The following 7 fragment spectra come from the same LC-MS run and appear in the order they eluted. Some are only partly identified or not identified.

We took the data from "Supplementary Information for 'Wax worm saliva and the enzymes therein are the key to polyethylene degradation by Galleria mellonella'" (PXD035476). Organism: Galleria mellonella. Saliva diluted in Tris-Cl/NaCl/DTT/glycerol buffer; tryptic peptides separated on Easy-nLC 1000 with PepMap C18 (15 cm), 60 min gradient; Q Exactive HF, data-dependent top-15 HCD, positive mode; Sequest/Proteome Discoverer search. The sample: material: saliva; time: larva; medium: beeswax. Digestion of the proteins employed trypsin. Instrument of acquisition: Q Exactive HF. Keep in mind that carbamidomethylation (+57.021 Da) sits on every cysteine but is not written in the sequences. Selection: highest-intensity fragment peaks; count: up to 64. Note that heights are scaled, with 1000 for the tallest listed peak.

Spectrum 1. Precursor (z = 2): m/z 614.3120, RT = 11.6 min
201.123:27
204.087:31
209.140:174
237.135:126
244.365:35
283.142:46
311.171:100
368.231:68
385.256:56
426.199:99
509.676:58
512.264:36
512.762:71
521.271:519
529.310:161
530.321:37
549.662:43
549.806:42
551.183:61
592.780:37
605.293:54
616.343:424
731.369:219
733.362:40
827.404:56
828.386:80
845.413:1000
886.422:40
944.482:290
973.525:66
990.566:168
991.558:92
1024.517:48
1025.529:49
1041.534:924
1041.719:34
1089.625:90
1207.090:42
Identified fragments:
385.256 → y3
529.310 → y5
616.343 → y6
731.369 → y7
845.413 → y8
944.482 → y9
1041.534 → y10
521.271 → y10^2+
283.142 → b3
368.231 → y3-17
827.404 → y8-18
828.386 → y8-17
1024.517 → y10-17
512.264 → y10-18^2+
512.762 → y10-17^2+
605.293 → precursor-17^2+
311.171 → PVN internal
426.199 → PVND internal
1025.529 → y10-17 M+1
Best candidate: GQPVNDSGSPIR as its M+1 isotope
Match confidence: 0.99
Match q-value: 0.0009
Order not fixed by the main ion series: G1-Q2, G8-S9, P10-R12

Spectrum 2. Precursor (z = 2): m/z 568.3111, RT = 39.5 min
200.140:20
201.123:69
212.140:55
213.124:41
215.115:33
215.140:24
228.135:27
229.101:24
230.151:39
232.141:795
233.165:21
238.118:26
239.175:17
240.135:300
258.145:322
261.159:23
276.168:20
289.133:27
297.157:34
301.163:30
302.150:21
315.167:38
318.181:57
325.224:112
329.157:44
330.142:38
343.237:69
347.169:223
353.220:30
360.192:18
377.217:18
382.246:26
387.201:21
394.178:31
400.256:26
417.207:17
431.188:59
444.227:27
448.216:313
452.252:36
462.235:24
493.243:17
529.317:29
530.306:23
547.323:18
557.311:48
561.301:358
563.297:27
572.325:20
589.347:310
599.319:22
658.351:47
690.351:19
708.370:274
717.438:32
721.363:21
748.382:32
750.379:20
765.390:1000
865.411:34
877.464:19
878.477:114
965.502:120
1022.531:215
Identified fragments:
232.141 → y2
347.169 → y3
448.216 → y4
561.301 → y5
708.370 → y6
765.390 → y7
878.477 → y8
965.502 → y9
1022.531 → y10
258.145 → b3
215.115 → y2-17
329.157 → y3-18
330.142 → y3-17
431.188 → y4-17
240.135 → b3-18
353.220 → b4-18
557.311 → b6-18
230.151 → a3
201.123 → SL internal
215.140 → IT internal
233.165 → FI-28 internal
261.159 → FI internal
315.167 → GSLG internal
318.181 → LGF internal
Best candidate: LGSLGFITN(deam)GR
Match confidence: 0.99
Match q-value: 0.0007
Order not fixed by the main ion series: G10-R11

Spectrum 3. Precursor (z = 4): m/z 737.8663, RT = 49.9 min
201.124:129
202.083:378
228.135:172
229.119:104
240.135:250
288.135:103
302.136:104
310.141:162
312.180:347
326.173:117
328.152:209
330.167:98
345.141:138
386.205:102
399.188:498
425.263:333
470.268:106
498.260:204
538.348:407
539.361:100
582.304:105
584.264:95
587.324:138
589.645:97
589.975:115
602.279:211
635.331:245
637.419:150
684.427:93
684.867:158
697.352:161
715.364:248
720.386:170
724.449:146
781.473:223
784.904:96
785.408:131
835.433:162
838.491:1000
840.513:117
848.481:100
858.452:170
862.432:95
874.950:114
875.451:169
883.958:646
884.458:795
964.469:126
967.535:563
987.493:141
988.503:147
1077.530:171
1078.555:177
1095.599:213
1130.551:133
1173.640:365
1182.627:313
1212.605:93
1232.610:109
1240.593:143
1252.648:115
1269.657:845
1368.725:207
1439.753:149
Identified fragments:
312.180 → y2
425.263 → y3
538.348 → y4
637.419 → y5
724.449 → y6
781.473 → y7
838.491 → y8
967.535 → y9
1095.599 → y10
1182.627 → y11
1269.657 → y12
635.331 → y12^2+
1368.725 → y13
684.867 → y13^2+
1439.753 → y14
720.386 → y14^2+
784.904 → y15^2+
835.433 → y16^2+
883.958 → y17^2+
589.645 → y17^3+
386.205 → b4
602.279 → b6
715.364 → b7
862.432 → b8
874.950 → y17-18^2+
875.451 → y17-17^2+
240.135 → b3-18
584.264 → b6-18
697.352 → b7-18
201.124 → DI-28 internal
202.083 → GGS internal
228.135 → VQ internal
229.119 → DI internal
302.136 → TEA internal
310.141 → PTE-18 internal
328.152 → PTE internal
330.167 → TDI internal
345.141 → QTD internal
399.188 → PTEA internal
498.260 → PTEAV internal
589.975 → y17^3+ M+1
785.408 → y15^2+ M+1
884.458 → y17^2+ M+1
Best candidate: ASVQTDIFGTCPTEAVSSQEGGSVLLHR as its M+2 isotope
Match confidence: 0.99
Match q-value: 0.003
Order not fixed by the main ion series: A1-Q4, T5-D6, G9-C11, H27-R28

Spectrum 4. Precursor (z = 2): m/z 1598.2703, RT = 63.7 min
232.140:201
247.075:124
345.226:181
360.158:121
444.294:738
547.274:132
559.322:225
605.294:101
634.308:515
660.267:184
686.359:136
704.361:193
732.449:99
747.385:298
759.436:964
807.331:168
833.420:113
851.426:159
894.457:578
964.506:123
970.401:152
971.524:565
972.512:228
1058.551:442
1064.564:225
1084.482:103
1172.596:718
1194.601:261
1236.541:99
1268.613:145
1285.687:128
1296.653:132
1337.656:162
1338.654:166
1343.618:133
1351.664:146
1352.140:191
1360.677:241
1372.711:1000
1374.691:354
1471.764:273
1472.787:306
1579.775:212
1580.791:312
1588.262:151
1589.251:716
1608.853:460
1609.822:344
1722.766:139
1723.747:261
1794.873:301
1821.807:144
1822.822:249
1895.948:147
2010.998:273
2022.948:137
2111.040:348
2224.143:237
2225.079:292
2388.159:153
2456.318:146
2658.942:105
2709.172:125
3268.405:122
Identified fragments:
232.140 → y2
345.226 → y3
444.294 → y4
559.322 → y5
759.436 → y7
971.524 → y9
1058.551 → y10
1172.596 → y11
1285.687 → y12
1372.711 → y13
1471.764 → y14
1608.853 → y15
1895.948 → y18
2111.040 → y20
2224.143 → y21
247.075 → b2
360.158 → b3
660.267 → b6
807.331 → b7
970.401 → b8
1722.766 → b15
1821.807 → b16
1351.664 → y25-17^2+
1588.262 → precursor-18^2+
1822.822 → b16 M+1
Best candidate: DMIDQGFYITNTGEHVSINSPDSIDVLGR as its M+2 isotope
Match confidence: 0.75
Other contenders: DMIDQGFYITN(deam)TGEHVSINSPDSIDVLGR as its M+1 isotope (0.20)

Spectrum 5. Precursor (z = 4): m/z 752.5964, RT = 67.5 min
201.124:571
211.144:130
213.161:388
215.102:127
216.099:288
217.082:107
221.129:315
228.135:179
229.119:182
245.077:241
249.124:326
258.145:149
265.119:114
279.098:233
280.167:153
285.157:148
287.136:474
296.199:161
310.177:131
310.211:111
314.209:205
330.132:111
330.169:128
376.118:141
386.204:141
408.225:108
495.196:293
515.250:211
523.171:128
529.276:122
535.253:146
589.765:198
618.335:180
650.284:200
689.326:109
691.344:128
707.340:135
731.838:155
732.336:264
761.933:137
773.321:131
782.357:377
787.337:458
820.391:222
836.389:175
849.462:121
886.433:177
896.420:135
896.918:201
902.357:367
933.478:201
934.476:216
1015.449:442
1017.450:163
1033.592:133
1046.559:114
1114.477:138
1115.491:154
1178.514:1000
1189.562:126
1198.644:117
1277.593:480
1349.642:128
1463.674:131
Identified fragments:
535.253 → y4
650.284 → y5
787.337 → y6
902.357 → y7
1015.449 → y8
1178.514 → y9
589.765 → y9^2+
1277.593 → y10
731.838 → y12^2+
782.357 → y13^2+
896.420 → y15^2+
213.161 → b2
314.209 → b3
707.340 → b6
836.389 → b7
1114.477 → b9
258.145 → y2-17
296.199 → b3-18
689.326 → b6-18
285.157 → NAV internal
287.136 → TNA internal
330.132 → DVD internal
330.169 → DIT internal
376.118 → MDE internal
386.204 → TNAV internal
523.171 → DEYD internal
732.336 → y12^2+ M+1
896.918 → y15^2+ M+1
Best candidate: LVTFMDEYDVDITNAVYLDHDEMQK as its M+3 isotope
Match confidence: 0.95
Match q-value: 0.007
Order not fixed by the main ion series: L1-V2, F4-D6, Y8-D9, D11-I12, N14-A15, E22-K25

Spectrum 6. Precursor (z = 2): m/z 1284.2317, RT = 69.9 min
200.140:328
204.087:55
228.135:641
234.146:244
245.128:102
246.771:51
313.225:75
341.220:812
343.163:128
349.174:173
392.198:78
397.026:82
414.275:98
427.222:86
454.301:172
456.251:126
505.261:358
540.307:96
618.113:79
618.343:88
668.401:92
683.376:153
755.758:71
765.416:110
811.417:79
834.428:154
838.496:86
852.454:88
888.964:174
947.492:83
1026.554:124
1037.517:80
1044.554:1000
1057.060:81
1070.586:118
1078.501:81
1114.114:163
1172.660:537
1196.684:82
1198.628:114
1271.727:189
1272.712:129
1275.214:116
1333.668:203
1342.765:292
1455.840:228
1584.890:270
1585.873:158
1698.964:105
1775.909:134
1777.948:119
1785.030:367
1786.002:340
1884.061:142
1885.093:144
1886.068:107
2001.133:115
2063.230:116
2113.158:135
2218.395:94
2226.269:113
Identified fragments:
234.146 → y2
349.174 → y3
505.261 → y5
618.343 → y6
834.428 → y8
947.492 → y9
1044.554 → y10
1172.660 → y11
1271.727 → y12
1342.765 → y13
1455.840 → y14
1584.890 → y15
1785.030 → y17
1884.061 → y18
2113.158 → y20
1057.060 → y20^2+
228.135 → b2
341.220 → b3
454.301 → b4
683.376 → b6
1026.554 → y10-18
765.416 → b7-17
852.454 → b8-17
200.140 → a2
313.225 → a3
1275.214 → precursor-17^2+
343.163 → LND internal
427.222 → PLSE internal
540.307 → PLSEI internal
Best candidate: NLILNDVSLELAVKPLSEIGVDSK as its M+1 isotope
Match confidence: 0.99
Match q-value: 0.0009
Order not fixed by the main ion series: N1-L2, N5-D6, S8-L9, S17-E18, G20-V21, S23-K24

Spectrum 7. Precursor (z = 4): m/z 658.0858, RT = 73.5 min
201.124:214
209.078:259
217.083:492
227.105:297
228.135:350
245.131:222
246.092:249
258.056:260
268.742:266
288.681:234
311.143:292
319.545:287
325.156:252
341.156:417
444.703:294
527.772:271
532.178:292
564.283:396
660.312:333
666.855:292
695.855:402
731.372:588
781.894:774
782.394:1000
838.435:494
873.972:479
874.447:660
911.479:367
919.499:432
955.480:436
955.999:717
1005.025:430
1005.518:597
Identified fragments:
564.283 → y5
695.855 → y12^2+
731.372 → y13^2+
781.894 → y14^2+
838.435 → y15^2+
955.480 → y17^2+
1005.025 → y18^2+
228.135 → b2
325.156 → b4-17
246.092 → GGM internal
782.394 → y14^2+ M+1
1005.518 → y18^2+ M+1
Best candidate: INGGMFVYALTAAIFHRSDCSGIK as its M+1 isotope
Match confidence: 0.90
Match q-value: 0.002
Order not fixed by the main ion series: I1-N2, G3-F6, Y8-A9, A13-D19, C20-K24